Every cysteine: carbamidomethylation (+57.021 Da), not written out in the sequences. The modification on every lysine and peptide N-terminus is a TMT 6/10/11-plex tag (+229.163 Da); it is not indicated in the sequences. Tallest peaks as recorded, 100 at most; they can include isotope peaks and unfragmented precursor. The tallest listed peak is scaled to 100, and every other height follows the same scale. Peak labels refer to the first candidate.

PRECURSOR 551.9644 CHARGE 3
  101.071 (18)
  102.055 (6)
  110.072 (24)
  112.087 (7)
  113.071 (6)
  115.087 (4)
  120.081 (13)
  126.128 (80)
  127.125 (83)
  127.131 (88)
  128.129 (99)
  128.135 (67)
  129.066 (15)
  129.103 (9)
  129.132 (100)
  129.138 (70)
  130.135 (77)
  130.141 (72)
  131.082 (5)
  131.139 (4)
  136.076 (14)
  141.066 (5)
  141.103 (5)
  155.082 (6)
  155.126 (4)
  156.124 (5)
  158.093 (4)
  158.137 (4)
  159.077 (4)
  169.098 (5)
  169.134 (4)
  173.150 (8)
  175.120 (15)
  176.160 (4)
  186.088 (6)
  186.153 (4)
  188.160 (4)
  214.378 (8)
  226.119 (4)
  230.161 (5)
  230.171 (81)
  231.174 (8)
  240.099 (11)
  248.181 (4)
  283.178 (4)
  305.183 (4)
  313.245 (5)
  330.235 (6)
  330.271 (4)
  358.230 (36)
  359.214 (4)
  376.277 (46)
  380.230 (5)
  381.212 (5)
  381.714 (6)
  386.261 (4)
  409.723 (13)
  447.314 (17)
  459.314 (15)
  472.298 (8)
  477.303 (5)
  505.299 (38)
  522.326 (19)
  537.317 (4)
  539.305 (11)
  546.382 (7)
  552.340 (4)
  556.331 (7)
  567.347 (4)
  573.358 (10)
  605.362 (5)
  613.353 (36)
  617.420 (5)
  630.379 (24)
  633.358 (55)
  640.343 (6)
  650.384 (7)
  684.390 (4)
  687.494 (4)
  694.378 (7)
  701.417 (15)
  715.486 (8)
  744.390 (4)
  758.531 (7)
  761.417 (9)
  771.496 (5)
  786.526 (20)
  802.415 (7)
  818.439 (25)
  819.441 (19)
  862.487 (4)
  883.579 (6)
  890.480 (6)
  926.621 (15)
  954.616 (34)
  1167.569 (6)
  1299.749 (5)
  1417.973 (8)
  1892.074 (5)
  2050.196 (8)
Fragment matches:
ion	m/z
immonium Q	101.071
immonium F	120.081
tag reporter	126.128
tag reporter	127.125
tag reporter	127.131
tag reporter	128.129
tag reporter	128.135
tag reporter	129.132
tag reporter	129.138
tag reporter	130.135
tag reporter	130.141
tag reporter	131.139
tag ion	230.171
tag ion 13C	231.174
a1	330.235
b1	358.230
y1	376.277
y2-CH4SO	459.314
a2	477.303
b2	505.299
y3-CH4SO	573.358
a3	605.362
y4-CH4SO	630.379
b3	633.358
y4	694.378
y5-CH4SO	701.417
b4-NH3	744.390
b4	761.417
b5	818.439
b5 13C	819.441
Top candidate: QFQQGAAGNM(+15.99)K
Confidence in the match: firm
Elemental formula: C65[13C]8H118N18[15N]2O21S
Mass error: +0.2 ppm
Share of listed intensity explained: 68%
Cleavages seen: 7 of 10
Taxon: Homo sapiens
Residues whose order the peaks leave open: G8-M10

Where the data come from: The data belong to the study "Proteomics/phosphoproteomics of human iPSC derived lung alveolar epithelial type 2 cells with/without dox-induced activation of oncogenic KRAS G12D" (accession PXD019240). The sample was obtained from Homo sapiens. Conditions of this sample: strain: iPSC line with NKX2-1 GFP and SFTPC tdTomato reporters; material: iPSC-derived alveolar epithelial type 2 cells; genotype: doxycycline-inducible KRAS G12D in AAVS1; extract: whole proteome; tmt mix: doxycycline vs vehicle. The enzyme used for digestion was trypsin. Measured on Q Exactive HF-X. Note that fragments of known charge are reported as if singly charged.